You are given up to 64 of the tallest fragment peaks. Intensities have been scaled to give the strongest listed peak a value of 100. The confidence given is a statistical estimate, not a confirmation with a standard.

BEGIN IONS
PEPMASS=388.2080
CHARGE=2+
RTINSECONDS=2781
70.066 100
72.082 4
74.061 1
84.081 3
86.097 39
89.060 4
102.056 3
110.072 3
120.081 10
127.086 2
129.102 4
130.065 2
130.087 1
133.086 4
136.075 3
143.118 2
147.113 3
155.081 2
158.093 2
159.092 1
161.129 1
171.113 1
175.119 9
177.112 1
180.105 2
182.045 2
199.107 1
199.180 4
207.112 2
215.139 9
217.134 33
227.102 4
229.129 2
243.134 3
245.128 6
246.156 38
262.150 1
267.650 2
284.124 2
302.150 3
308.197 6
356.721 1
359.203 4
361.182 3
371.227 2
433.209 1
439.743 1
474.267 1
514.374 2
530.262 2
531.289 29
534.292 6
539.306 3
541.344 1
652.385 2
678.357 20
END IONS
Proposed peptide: PFGLDAR (99%)
Modified residues: none
Molecular formula: C35H54N10O10
Theoretical neutral mass: 774.4024 Da
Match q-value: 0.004
Measured neutral mass: 774.401 Da
Peak assignments: {"immonium P": 70.07, "immonium L/I": 86.10, "immonium F": 120.08, "int(GL-CO)": 143.12, "y(1)-NH3": 158.09, "int(GL)": 171.11, "y(1)": 175.12, "a(2)": 217.13, "y(2)-NH3": 229.13, "b(2)": 245.13, "y(2)": 246.16, "b(3)": 302.15, "y(3)": 361.18, "int(FGLD)": 433.21, "y(4)": 474.27, "b(5)": 530.26, "y(5)": 531.29, "y(6)": 678.36}

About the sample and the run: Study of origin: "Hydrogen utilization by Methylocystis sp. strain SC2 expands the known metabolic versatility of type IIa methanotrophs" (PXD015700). Origin (species): Methylocystis hydrogenophila. Protease: trypsin. The peptides were measured on Q Exactive.